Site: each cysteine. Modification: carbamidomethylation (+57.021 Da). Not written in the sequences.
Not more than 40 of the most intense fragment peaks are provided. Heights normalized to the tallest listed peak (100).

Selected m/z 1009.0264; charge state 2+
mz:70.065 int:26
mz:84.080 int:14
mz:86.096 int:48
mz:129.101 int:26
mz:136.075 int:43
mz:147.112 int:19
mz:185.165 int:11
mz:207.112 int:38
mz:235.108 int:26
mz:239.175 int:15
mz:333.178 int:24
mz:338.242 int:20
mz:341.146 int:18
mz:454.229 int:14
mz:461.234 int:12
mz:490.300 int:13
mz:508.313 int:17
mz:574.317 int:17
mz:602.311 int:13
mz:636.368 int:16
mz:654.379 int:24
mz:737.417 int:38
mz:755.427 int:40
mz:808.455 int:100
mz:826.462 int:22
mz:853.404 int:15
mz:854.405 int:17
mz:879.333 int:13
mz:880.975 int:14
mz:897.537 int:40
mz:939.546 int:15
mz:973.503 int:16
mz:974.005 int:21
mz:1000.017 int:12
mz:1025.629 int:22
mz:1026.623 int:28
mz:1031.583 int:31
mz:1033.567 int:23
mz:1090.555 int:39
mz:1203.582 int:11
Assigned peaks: 70.065 is immonium P | 84.080 is immonium K-NH3 | 86.096 is immonium L/I | 129.101 is y1-H2O | 147.112 is y1 | 333.178 is y3 | 461.234 is y4 | 574.317 is y5 | 879.333 is b8 | 897.537 is y8 | 973.503 is y17^2 | 974.005 is y17^2 isotope | 1000.017 is precursor-H2O^2 | 1025.629 is y9
Best candidate: AADETDEFLKPIILQGEK
Confidence: fairly confident, 90%
Modifications: none
Chemical formula: C90H145N21O31
Calculated mass: 2016.0415 Da
Error: -1.6 ppm
Protein: 2,3-bisphosphoglycerate-independent phosphoglycerate mutase (ipgm-1, G5EFZ1)
Position in protein: 252-269
Residues whose order the peaks leave open: A2-F8, P11-I13, G16-E17

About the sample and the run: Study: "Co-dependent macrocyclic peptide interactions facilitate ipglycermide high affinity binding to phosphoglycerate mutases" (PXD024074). The proteins underwent trypsin digestion. Instrument of acquisition: 6550 iFunnel Q-TOF LC/MS.